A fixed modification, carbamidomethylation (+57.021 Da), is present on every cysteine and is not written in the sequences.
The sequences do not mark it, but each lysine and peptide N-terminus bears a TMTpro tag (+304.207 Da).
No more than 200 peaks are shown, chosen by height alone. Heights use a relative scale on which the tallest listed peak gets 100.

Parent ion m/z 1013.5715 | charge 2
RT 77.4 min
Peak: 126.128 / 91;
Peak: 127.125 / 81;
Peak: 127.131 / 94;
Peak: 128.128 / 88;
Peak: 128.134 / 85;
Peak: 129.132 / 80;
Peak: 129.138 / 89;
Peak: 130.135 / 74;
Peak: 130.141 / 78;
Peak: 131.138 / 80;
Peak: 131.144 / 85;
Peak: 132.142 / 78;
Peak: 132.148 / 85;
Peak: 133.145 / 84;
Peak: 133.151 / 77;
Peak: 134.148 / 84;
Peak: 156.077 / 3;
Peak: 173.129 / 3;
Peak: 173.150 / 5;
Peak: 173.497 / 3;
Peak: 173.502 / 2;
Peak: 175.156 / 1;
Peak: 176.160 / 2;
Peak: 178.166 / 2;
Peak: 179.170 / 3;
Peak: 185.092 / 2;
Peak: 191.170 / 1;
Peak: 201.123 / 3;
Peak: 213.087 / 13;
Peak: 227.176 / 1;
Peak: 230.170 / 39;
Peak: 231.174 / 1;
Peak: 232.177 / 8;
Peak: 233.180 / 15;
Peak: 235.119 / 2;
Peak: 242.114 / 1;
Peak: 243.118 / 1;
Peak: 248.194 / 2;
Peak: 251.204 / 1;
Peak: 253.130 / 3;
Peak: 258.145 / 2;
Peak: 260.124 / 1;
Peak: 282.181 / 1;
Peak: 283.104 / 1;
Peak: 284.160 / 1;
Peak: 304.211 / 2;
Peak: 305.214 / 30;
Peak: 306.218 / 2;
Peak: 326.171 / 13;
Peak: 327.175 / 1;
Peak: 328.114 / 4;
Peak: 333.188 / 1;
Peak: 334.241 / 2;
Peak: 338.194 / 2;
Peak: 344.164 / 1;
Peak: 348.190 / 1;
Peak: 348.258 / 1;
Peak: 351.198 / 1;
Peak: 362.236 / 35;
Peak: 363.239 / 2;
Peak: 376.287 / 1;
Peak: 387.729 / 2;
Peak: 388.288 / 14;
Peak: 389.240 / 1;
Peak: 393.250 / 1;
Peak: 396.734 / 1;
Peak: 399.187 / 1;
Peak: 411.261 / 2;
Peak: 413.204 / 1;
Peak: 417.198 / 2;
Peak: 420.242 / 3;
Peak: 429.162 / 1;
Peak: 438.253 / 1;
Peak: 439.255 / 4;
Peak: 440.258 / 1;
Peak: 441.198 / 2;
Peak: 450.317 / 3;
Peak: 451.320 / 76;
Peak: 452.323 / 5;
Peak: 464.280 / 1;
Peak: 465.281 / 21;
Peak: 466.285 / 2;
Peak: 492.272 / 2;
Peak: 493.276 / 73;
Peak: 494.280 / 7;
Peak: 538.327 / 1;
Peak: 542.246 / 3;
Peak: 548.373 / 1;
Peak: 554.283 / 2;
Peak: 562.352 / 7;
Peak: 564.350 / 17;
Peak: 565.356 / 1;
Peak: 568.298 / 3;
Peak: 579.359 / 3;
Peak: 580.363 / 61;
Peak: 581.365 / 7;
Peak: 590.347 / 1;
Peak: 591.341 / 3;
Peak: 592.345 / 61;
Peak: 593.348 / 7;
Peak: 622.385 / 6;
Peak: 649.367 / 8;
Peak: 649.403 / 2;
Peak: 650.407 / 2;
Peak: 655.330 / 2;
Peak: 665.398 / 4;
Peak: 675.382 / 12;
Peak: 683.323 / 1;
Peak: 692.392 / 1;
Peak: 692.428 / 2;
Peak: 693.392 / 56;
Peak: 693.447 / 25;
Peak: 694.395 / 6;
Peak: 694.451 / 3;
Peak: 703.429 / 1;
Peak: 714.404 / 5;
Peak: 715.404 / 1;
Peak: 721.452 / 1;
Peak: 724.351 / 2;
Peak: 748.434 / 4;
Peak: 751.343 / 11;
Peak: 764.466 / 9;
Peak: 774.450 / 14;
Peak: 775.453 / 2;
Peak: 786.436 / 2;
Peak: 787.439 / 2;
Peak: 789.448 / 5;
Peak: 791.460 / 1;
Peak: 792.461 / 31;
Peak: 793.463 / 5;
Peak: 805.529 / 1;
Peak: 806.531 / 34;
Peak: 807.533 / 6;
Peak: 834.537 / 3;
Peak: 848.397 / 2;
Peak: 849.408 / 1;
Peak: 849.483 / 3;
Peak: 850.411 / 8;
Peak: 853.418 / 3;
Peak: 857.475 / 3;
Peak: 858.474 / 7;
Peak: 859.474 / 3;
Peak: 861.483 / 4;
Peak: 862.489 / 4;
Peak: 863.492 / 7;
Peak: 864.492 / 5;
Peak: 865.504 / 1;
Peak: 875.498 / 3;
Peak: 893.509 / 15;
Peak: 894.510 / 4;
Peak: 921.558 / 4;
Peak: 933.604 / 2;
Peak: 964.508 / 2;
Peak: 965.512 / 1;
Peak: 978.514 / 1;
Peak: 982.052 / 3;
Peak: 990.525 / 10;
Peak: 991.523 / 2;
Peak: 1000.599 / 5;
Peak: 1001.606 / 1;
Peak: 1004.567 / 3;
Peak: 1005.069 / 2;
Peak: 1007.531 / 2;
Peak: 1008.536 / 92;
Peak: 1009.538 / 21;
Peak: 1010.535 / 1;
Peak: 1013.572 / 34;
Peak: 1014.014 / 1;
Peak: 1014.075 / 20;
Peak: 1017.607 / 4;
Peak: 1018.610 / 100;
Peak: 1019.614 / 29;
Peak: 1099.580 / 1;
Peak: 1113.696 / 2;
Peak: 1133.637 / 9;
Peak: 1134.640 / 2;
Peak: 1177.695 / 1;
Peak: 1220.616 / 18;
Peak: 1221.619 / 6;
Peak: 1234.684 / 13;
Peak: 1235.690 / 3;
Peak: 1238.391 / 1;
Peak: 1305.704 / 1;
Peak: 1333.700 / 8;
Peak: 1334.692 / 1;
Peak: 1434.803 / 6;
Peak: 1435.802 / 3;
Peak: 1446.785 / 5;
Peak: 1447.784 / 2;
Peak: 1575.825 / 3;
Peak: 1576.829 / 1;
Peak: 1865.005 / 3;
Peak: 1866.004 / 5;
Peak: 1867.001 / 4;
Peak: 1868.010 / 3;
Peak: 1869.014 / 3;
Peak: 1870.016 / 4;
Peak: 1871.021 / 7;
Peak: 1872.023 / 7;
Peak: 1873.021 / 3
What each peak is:
y6: 1018.610
reporter ion: 127.131
b7: 1008.536
reporter ion: 126.128
reporter ion: 129.138
reporter ion: 128.128
reporter ion: 128.134
reporter ion: 131.144
reporter ion: 132.148
reporter ion: 133.145
reporter ion: 134.148
reporter ion: 127.125
reporter ion: 129.132
reporter ion: 131.138
reporter ion: 130.141
reporter ion: 132.142
reporter ion: 133.151
y1: 451.320
reporter ion: 130.135
b2: 493.276
b3: 592.345
y2: 580.363
b4: 693.392
b1: 362.236
parent^2: 1013.572
y4: 806.531
b5: 792.461
whole tag: 305.214
y6 13C: 1019.614
y3: 693.447
a2: 465.281
b7 13C: 1009.538
parent^2 13C: 1014.075
b9: 1220.616
a3: 564.350
b6: 893.509
b5-18: 774.450
y8: 1234.684
internal DP: 213.087
internal PDL: 326.171
b4-18: 675.382
b7-18: 990.525
y7: 1133.637
a5: 764.466
b10: 1333.700
y2-18: 562.352
b3 13C: 593.348
y2 13C: 581.365
b2 13C: 494.280
y10: 1434.803
b4 13C: 694.395
b9 13C: 1221.619
y4 13C: 807.533
y1 13C: 452.323
b5 13C: 793.463
y6-18: 1000.599
b11: 1446.785
internal PDLI: 439.255
y5: 921.558
internal DPD: 328.114
a4: 665.398
b6 13C: 894.510
b6-18: 875.498
internal PDLIE: 568.298
internal VT-28: 173.129
y8 13C: 1235.690
y10 13C: 1435.802
b12: 1575.825
internal VT: 201.123
parent-18^2: 1004.567
y3 13C: 694.451
a1: 334.241
internal DP-28: 185.092
parent-18^2 13C: 1005.069
internal DPDL: 441.198
y7 13C: 1134.640
a2 13C: 466.285
b7-18 13C: 991.523
b1 13C: 363.239
internal TVTD: 417.198
b11 13C: 1447.784
b5-18 13C: 775.453
whole tag 13C: 306.218
a10: 1305.704
b10 13C: 1334.692
internal TDPD: 429.162
y6-18 13C: 1001.606
b7 13C2: 1010.535
internal PDL 13C: 327.175
b12 13C: 1576.829
internal VTDP: 413.204
a3 13C: 565.356
internal LI: 227.176
internal PDLI 13C: 440.258
Call: GMVTVTDPDLIEK
Conf.: confident
PTMs: only the fixed ones | Elemental formula: C77[13C]14H154N16[15N]4O28S | Error: -1.4 ppm | Species: Rattus norvegicus | Neutral mass: 2025.128 Da | Order not fixed by the main ion series: none
Likely interfering peptide: DSEDVPM[Oxidation]VLVGNK [z=2] - y3 622.385, y4 721.452, b4 751.343, y5 834.537, b5 850.411, y6 933.604, y8 1177.695

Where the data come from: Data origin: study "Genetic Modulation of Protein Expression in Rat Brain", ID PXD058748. The sample derives from Rattus norvegicus. Conditions of this sample: material: whole brain. Protein digestion was performed with trypsin. The instrument was Orbitrap Fusion, and the fragmentation method was HCD.